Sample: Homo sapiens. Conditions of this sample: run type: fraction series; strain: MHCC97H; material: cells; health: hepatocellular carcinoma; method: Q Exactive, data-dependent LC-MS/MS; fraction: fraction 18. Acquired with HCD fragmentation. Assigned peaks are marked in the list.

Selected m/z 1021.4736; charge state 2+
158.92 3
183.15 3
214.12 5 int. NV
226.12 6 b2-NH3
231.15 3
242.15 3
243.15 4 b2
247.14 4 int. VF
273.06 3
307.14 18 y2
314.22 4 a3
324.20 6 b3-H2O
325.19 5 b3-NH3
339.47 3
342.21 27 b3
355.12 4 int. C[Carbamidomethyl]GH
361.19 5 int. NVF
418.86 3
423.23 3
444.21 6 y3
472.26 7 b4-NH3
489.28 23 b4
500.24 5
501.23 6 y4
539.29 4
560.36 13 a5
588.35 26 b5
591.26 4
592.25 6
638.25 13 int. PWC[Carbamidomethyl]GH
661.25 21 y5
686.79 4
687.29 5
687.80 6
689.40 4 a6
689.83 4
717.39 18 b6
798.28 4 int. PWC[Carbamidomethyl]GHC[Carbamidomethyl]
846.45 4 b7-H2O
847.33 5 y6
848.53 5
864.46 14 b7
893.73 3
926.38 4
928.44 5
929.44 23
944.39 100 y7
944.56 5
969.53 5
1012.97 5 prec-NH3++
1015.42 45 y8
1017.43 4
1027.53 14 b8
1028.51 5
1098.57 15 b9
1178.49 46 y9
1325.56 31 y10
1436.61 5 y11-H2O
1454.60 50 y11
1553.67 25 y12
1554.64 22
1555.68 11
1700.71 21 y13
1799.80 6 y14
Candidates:
  KNVFVEFYAPWC[Carbamidomethyl]GHC[Carbamidomethyl]K [0.99]
Formula: C95H132N24O23S2; Calculated monoisotopic mass: 2040.9339 Da; Precursor mass error: -0.6 ppm; Explained intensity: 80%; Backbone bonds with an ion: 13 of 15; Protein: Protein disulfide-isomerase (P4HB, P07237); Organism: Homo sapiens; Residues the ladder does not order: K1-N2, C15-K16